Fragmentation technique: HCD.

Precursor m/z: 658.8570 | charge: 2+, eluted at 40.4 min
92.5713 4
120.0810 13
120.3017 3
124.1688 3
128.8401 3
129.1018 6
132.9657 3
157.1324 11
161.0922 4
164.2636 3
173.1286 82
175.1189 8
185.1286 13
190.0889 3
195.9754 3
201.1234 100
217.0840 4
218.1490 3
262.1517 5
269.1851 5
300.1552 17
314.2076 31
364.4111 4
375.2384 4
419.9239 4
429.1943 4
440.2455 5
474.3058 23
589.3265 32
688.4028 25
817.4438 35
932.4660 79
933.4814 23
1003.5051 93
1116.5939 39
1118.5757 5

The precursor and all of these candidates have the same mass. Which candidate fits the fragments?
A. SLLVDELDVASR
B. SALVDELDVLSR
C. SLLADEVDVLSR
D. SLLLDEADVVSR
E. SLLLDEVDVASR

Select C (SLLADEVDVLSR).

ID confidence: 0.99
Peak annotations:
internal LA-CO: 157.1324
a2: 173.1286
y1: 175.1189
internal LA: 185.1286
b2: 201.1234
y2: 262.1517
internal LAD: 300.1552
b3: 314.2076
y3: 375.2384
y4: 474.3058
y5: 589.3265
y6: 688.4028
y7: 817.4438
y8: 932.4660
y9: 1003.5051
y10: 1116.5939